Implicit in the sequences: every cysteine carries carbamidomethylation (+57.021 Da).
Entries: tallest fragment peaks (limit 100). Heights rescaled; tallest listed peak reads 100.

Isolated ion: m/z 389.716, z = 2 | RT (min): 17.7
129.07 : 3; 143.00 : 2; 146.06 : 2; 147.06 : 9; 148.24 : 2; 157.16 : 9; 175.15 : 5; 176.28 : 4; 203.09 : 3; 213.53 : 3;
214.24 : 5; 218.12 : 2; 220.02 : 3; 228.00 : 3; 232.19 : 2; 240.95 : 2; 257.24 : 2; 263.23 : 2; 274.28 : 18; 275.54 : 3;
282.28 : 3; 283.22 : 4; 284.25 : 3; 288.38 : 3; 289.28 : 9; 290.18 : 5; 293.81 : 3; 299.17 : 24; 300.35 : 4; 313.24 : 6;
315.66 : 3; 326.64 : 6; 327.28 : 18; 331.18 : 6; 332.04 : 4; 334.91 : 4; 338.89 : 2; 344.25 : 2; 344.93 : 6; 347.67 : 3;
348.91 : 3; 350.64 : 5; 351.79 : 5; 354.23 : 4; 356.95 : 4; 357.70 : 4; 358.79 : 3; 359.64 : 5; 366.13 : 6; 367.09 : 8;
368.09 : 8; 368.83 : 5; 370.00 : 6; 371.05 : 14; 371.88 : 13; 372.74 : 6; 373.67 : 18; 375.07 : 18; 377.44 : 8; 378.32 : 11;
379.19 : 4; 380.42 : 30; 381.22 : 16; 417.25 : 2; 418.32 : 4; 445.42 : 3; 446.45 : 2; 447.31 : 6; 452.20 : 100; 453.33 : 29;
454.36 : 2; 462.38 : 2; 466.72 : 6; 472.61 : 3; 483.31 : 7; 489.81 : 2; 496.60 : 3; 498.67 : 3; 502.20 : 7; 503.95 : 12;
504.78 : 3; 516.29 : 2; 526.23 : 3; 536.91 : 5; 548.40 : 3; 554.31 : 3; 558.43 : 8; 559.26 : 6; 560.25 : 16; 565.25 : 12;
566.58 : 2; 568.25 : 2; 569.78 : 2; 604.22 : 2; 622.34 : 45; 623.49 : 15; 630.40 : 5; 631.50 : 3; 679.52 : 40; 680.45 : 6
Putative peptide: VGGIYNR - very strong
PTMs: none
Formula: C34H55N11O10
Calculated mass: 777.4133 Da
Intensity explained: 37%
Species: Trypanosoma brucei
Precursor neutral mass: 777.417 Da
Order taken from the database: none
Matched peaks: [(157.16, "b2"), (175.15, "y1"), (214.24, "b3"), (289.28, "y2"), (327.28, "b4"), (452.20, "y3"), (453.33, "y3 iso1"), (565.25, "y4"), (622.34, "y5"), (623.49, "y5 iso1"), (679.52, "y6"), (680.45, "y6 iso1")]

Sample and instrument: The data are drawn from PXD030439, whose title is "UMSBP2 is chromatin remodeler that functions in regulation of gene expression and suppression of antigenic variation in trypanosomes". Sample: Trypanosoma brucei. Sample conditions: material: cell lysate; treatment: affinity pull-down with TbUMSBP2 bait; extract: high-salt eluate, SDS-PAGE gel band, tryptic digest. The protease used was trypsin. Spectra were acquired by CID fragmentation; the instrument was LTQ Orbitrap. MS2 resolution: low (0.5 m/z tolerance).